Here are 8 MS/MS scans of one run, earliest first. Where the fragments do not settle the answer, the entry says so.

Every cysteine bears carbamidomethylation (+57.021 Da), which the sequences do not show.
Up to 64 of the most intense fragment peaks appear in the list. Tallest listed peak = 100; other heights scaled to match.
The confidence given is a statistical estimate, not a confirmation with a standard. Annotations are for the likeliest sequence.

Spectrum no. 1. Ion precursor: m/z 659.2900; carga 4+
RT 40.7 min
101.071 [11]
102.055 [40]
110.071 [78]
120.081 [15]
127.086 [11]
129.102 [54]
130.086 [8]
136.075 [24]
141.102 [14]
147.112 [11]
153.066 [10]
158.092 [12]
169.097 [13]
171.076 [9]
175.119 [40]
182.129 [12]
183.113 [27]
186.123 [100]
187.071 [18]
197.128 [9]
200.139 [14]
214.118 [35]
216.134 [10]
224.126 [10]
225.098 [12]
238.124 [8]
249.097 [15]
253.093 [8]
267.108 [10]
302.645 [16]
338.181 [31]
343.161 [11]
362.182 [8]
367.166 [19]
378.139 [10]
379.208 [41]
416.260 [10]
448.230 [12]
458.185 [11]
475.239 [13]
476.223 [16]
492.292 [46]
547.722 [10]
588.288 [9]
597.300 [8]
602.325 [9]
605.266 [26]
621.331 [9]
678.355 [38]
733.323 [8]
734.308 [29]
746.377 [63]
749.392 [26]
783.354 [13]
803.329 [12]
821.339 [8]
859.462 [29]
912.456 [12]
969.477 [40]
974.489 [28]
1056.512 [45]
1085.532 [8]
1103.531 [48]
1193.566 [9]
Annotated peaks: 175.12 -> y(1) +R, 379.21 -> y(3) +GF, 492.29 -> y(4) +L, 621.33 -> y(5) +E, 678.36 -> y(6) +G, 749.39 -> y(7) +A, 912.46 -> y(8) +Y, 969.48 -> y(9) +G, 1056.51 -> y(10) +S, 1193.57 -> y(11) +H, 783.35 -> y(15)^2, 158.09 -> y(1)-NH3, 362.18 -> y(3)-NH3, 588.29 -> y(11)-H2O^2, 338.18 -> b(3)-H2O, 475.24 -> b(4)-H2O, 476.22 -> b(4)-NH3, 238.12 -> b(4)-H2O^2, 605.27 -> b(5)-NH3, 302.65 -> b(5)-H2O^2, 733.32 -> b(6)-H2O, 734.31 -> b(6)-NH3, 367.17 -> b(6)-H2O^2, 821.34 -> b(7)-NH3, 101.07 -> a(1), 200.14 -> a(2), 187.07 -> internal-EG, 225.10 -> internal-HS, 249.10 -> internal-HE-H2O, 253.09 -> internal-DH, 267.11 -> internal-HE, 102.06 -> immonium E, 110.07 -> immonium H, 120.08 -> immonium F, 136.08 -> immonium Y
Best hit: QVQHEESTEGEADHSGYAGELGFR via the M+1 peak (fair); alternatively Q(deam)VQHEESTEGEADHSGYAGELGFR (speculative)
Neutral mass: 2633.131 Da (M+1 peak)

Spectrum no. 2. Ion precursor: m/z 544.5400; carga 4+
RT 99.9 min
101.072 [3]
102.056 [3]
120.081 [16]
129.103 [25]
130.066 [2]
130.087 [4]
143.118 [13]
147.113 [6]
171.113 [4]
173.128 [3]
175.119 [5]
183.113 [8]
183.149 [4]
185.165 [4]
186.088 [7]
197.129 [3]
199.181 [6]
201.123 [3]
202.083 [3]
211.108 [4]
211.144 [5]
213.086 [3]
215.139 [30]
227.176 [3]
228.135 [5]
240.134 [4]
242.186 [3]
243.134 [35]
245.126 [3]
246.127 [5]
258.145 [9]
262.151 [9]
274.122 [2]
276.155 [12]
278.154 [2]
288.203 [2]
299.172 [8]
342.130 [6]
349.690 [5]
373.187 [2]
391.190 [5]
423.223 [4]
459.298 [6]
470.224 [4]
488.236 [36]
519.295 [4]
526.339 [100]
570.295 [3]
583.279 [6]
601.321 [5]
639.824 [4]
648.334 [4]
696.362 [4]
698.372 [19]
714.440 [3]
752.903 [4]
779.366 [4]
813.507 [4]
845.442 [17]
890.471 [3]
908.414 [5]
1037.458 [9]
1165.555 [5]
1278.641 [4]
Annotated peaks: 175.12 -> y(1) +R, 262.15 -> y(2) +S, 391.19 -> y(3) +E, 519.30 -> y(4) +K, 648.33 -> y(5) +E, 779.37 -> y(6) +M, 908.41 -> y(7) +E, 1037.46 -> y(8) +E, 1165.56 -> y(9) +K, 583.28 -> y(9)^2, 1278.64 -> y(10) +L, 639.82 -> y(10)^2, 696.36 -> y(11)^2 +I, 752.90 -> y(12)^2 +L, 845.44 -> y(14)^2 +GQ, 228.14 -> b(2) +LN, 245.13 -> y(2)-NH3, 373.19 -> y(3)-H2O, 211.11 -> b(2)-NH3, 101.07 -> immonium Q, 102.06 -> immonium E
Best hit: LNSGLGQLILKEEMEKESR via the M+1 peak (fair); alternatively LNSGLGQ(deam)LILKEEMEKESR (speculative)
Neutral mass: 2174.131 Da (M+1 peak)

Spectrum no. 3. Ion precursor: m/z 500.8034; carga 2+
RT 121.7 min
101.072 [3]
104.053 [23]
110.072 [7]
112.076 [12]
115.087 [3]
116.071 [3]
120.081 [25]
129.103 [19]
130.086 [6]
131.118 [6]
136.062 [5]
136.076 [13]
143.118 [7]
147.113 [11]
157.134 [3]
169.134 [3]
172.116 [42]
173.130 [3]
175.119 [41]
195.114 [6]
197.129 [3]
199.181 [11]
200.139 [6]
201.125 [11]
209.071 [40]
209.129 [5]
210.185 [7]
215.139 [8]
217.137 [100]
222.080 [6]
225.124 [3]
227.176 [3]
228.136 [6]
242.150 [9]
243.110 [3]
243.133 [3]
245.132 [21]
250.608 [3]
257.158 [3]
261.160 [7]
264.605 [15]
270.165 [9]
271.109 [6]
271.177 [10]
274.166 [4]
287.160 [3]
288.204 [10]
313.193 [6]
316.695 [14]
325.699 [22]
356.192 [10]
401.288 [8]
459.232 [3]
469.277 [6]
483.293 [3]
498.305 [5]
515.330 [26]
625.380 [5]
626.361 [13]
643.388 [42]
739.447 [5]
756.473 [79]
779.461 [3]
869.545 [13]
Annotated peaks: 175.12 -> y(1) +R, 288.20 -> y(2) +L, 401.29 -> y(3) +I, 515.33 -> y(4) +N, 643.39 -> y(5) +Q, 756.47 -> y(6) +L, 245.13 -> b(2) +ML, 271.18 -> y(2)-NH3, 498.31 -> y(4)-NH3, 626.36 -> y(5)-NH3, 739.45 -> y(6)-NH3, 217.14 -> a(2), 199.18 -> internal-LL-CO, 200.14 -> internal-NI-CO, 227.18 -> internal-LL, 228.14 -> internal-NI, 242.15 -> internal-LQ, 243.11 -> internal-QN, 356.19 -> internal-LQN, 469.28 -> internal-LLQN, 101.07 -> immonium Q, 104.05 -> immonium M
Best hit: MLLQNILR (firm)
Precursor mass error: +2.3 ppm
Neutral mass: 999.592 Da
Stretches of unproven order: M1-L2

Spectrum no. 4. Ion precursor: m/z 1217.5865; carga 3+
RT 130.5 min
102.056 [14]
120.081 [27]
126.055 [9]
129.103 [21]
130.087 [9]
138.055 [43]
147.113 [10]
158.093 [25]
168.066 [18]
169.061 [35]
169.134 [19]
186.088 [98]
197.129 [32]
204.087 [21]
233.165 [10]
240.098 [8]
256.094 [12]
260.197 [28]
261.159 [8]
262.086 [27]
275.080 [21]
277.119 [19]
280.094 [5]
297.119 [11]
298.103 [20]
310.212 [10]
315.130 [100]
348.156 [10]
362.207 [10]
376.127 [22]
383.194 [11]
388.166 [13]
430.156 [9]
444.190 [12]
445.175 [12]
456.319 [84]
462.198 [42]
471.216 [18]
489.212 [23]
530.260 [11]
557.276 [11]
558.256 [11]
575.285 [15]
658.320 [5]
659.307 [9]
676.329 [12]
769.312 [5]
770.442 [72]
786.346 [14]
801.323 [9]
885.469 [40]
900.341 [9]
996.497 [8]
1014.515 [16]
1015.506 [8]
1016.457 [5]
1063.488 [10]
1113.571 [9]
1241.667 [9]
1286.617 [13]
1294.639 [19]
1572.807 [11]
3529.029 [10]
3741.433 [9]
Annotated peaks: 147.11 -> y(1) +K, 260.20 -> y(2) +I, 456.32 -> y(4) +PV, 770.44 -> y(7) +GQE, 885.47 -> y(8) +N(deam), 1014.52 -> y(9) +E, 1113.57 -> y(10) +V, 1241.67 -> y(11) +K, 1572.81 -> y(14) +TTE, 1294.64 -> y(24)^2, 186.09 -> b(2) +NA, 315.13 -> b(3) +E, 462.20 -> b(4) +F, 575.29 -> b(5) +L, 676.33 -> b(6) +T, 1063.49 -> b(9) +CNI, 129.10 -> y(1)-H2O, 130.09 -> y(1)-NH3, 996.50 -> y(9)-H2O, 169.06 -> b(2)-NH3, 297.12 -> b(3)-H2O, 298.10 -> b(3)-NH3, 444.19 -> b(4)-H2O, 445.18 -> b(4)-NH3, 557.28 -> b(5)-H2O, 558.26 -> b(5)-NH3, 658.32 -> b(6)-H2O, 659.31 -> b(6)-NH3, 158.09 -> a(2), 169.13 -> internal-PV-CO, 197.13 -> internal-PV, 233.17 -> internal-FL-CO, 261.16 -> internal-FL, 262.09 -> internal-TC, 275.08 -> internal-CN, 277.12 -> internal-EF, 310.21 -> internal-PVI, 348.16 -> internal-AEF, 362.21 -> internal-FLT, 376.13 -> internal-TCN, 388.17 -> internal-CNI, 430.16 -> internal-EN(deam)GQ, 489.21 -> internal-LTCN, 102.06 -> immonium E, 120.08 -> immonium F
Best hit: NAEFLTCNIPTSNASNNMVTTEKVEN(deam)GQEPVIK (good)
Precursor mass error: +3.7 ppm
Neutral mass: 3649.738 Da
Stretches of unproven order: N1-A2, C7-I9, P10-V19, T20-E22, G27-E29, P30-V31

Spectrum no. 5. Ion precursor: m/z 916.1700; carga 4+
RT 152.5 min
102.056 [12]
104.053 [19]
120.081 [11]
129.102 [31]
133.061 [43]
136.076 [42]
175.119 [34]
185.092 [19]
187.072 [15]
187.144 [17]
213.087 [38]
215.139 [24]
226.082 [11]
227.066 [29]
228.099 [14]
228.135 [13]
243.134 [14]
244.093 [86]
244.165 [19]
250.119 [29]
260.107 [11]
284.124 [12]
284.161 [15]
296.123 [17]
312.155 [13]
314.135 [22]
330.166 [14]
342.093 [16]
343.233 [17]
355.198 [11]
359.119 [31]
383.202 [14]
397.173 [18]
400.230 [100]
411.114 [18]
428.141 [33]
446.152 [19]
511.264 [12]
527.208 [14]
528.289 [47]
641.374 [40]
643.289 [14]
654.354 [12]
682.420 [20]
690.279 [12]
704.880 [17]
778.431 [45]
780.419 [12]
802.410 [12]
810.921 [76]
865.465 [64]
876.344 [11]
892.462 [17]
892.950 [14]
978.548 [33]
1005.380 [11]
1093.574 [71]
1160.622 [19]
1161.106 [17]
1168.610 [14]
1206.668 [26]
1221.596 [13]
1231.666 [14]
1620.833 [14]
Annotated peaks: 175.12 -> y(1) +R, 400.23 -> y(3) +PQ, 528.29 -> y(4) +Q, 641.37 -> y(5) +L, 778.43 -> y(6) +H, 865.47 -> y(7) +S, 978.55 -> y(8) +L, 1093.57 -> y(9) +D, 1206.67 -> y(10) +I, 654.35 -> y(11)^2 +T, 704.88 -> y(12)^2 +T, 1620.83 -> y(14) +PD, 810.92 -> y(14)^2, 244.09 -> b(2) +DQ, 359.12 -> b(3) +D, 446.15 -> b(4) +S, 383.20 -> y(3)-NH3, 511.26 -> y(4)-NH3, 802.41 -> y(14)-NH3^2, 226.08 -> b(2)-H2O, 227.07 -> b(2)-NH3, 342.09 -> b(3)-NH3, 428.14 -> b(4)-H2O, 527.21 -> b(5)-H2O, 185.09 -> internal-PD-CO, 187.07 -> internal-GE, 187.14 -> internal-TL-CO, 213.09 -> internal-PD, 215.14 -> internal-TL, 228.14 -> internal-LN, 296.12 -> internal-PDT-H2O, 312.16 -> internal-TID-H2O, 314.14 -> internal-PDT, 330.17 -> internal-TID, 643.29 -> internal-PDTTID, 102.06 -> immonium E, 104.05 -> immonium M, 136.08 -> immonium Y
Best hit: DQDSVGEMKDEGEETLNYPDTTIDLSHLQPQR via the M+1 peak (fair); alternatively DQDSVGEMKDEGEETLN(deam)YPDTTIDLSHLQPQR (speculative)
Neutral mass: 3660.651 Da (M+1 peak)

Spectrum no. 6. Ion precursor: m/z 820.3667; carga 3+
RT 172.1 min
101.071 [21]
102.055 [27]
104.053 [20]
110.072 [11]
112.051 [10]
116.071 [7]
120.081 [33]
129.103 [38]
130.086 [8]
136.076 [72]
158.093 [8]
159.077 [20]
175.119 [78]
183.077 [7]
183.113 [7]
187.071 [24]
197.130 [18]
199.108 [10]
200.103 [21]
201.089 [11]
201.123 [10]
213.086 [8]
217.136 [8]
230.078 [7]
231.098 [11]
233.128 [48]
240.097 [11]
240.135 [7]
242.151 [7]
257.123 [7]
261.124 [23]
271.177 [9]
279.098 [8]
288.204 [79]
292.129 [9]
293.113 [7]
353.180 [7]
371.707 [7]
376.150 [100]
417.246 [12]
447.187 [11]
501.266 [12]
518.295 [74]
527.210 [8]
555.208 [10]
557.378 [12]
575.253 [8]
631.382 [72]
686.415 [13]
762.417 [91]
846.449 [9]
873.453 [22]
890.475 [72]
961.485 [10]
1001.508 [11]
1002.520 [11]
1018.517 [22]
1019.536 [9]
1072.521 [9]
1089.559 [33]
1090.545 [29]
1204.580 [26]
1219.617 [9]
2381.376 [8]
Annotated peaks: 175.12 -> y(1) +R, 288.20 -> y(2) +I, 417.25 -> y(3) +E, 518.30 -> y(4) +T, 631.38 -> y(5) +I, 762.42 -> y(6) +M, 890.48 -> y(7) +Q, 1089.56 -> y(9) +AQ, 158.09 -> y(1)-NH3, 271.18 -> y(2)-NH3, 501.27 -> y(4)-NH3, 873.45 -> y(7)-NH3, 1001.51 -> y(8)-NH3, 555.21 -> b(6)-NH3, 129.10 -> a(2), 159.08 -> internal-GE-CO, 187.07 -> internal-GE, 200.10 -> internal-AQ, 213.09 -> internal-TE-H2O, 230.08 -> internal-ND, 231.10 -> internal-TE, 233.13 -> internal-PY-CO, 257.12 -> internal-QQ, 261.12 -> internal-PY, 279.10 -> internal-YD, 376.15 -> internal-PYD, 447.19 -> internal-PYDA, 101.07 -> immonium Q, 102.06 -> immonium E, 104.05 -> immonium M, 136.08 -> immonium Y, 1002.52 -> y(8)-NH3 M+1
Best hit: VGENDGYMEPYDAQQMITEIR (firm)
Precursor mass error: +0.1 ppm
Neutral mass: 2458.078 Da
Stretches of unproven order: V1-D12, A13-Q14

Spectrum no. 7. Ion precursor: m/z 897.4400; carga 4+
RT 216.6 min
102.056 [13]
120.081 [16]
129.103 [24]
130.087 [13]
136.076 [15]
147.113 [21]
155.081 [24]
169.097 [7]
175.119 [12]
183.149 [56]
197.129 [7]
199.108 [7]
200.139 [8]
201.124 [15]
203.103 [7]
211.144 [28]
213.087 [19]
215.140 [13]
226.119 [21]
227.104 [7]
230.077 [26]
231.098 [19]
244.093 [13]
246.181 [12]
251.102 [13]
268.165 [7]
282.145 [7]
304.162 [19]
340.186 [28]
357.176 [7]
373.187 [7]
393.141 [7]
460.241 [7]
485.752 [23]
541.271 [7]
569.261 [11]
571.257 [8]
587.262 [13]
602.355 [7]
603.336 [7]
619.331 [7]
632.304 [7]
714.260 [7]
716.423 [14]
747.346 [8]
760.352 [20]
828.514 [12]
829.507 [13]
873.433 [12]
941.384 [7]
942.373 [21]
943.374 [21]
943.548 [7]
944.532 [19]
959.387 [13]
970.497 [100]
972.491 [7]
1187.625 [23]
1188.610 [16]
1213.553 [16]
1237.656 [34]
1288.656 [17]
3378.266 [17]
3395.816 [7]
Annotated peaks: 175.12 -> y(1) +R, 304.16 -> y(2) +E, 632.30 -> y(5) +QAE, 760.35 -> y(6) +Q, 970.50 -> y(8) +PL, 485.75 -> y(8)^2, 1237.66 -> y(11) +PGL, 619.33 -> y(11)^2, 230.08 -> b(3) +GDG, 1213.55 -> b(12), 268.17 -> internal-PAV, 340.19 -> internal-PLE, 373.19 -> internal-PQF, 102.06 -> immonium E, 120.08 -> immonium F
Best hit: GDGESQPQFPAVPLEPLPTTEGTPGLPLQQAEER via the M+1 peak (fair); alternatively GDGESQ(deam)PQFPAVPLEPLPTTEGTPGLPLQQAEER (speculative); alternatively GDGESQPQ(deam)FPAVPLEPLPTTEGTPGLPLQQAEER (speculative)
Neutral mass: 3585.731 Da (M+1 peak)

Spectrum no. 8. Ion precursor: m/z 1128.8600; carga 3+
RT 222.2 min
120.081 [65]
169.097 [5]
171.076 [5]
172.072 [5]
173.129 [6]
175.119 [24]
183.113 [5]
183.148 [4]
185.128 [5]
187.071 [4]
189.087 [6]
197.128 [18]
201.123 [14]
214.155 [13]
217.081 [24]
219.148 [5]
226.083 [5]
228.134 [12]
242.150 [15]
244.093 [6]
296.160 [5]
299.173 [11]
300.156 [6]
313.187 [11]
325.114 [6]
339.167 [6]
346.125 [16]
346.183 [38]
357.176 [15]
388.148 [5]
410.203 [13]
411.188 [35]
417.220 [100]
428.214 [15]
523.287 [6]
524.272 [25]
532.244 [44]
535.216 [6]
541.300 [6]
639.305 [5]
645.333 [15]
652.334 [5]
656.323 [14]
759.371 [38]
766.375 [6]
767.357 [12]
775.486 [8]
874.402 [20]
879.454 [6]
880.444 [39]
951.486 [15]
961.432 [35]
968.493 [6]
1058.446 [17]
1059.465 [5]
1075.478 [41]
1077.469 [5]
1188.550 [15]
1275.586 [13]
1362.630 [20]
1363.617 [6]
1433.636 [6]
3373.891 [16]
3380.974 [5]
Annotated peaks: 175.12 -> y(1) +R, 346.18 -> y(3) +GN, 417.22 -> y(4) +A, 532.24 -> y(5) +D, 645.33 -> y(6) +L, 759.37 -> y(7) +N, 874.40 -> y(8) +D, 961.43 -> y(9) +S, 1075.48 -> y(10) +N, 1188.55 -> y(11) +L, 1275.59 -> y(12) +S, 1362.63 -> y(13) +S, 242.15 -> b(2) +QL, 313.19 -> b(3) +A, 428.21 -> b(4) +D, 541.30 -> b(5) +L, 968.49 -> b(9), 1058.45 -> y(10)-NH3, 296.16 -> b(3)-NH3, 410.20 -> b(4)-H2O, 411.19 -> b(4)-NH3, 523.29 -> b(5)-H2O, 524.27 -> b(5)-NH3, 652.33 -> b(6)-H2O, 766.38 -> b(7)-H2O, 767.36 -> b(7)-NH3, 879.45 -> b(8)-H2O, 880.44 -> b(8)-NH3, 951.49 -> b(9)-NH3, 214.16 -> a(2), 172.07 -> internal-GN, 173.13 -> internal-VT-CO, 183.11 -> internal-VT-H2O, 185.13 -> internal-LA, 187.07 -> internal-AD, 189.09 -> internal-TD-CO, 201.12 -> internal-VT, 217.08 -> internal-TD, 226.08 -> internal-EN-H2O, 228.13 -> internal-NL, 244.09 -> internal-EN, 299.17 -> internal-NLA, 300.16 -> internal-LAD, 339.17 -> internal-LEN-H2O, 357.18 -> internal-LEN, 388.15 -> internal-TDGN, 120.08 -> immonium F
Best hit: QLADLENLAFVTDGNFDSASSLNSDNLDAGNR via the M+1 peak (good)
Neutral mass: 3383.558 Da (M+1 peak)
Stretches of unproven order: Q1-L2, E6-A9, F10-A19, G30-N31

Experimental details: The sample comes from Homo sapiens. Sample details: strain: primary human umbilical vein endothelial cells (HUVEC); material: cells; extract: nuclear protein fraction; treatment: untreated control; method: Q Exactive, data-dependent label-free. Digest: trypsin. Fragmentation by HCD.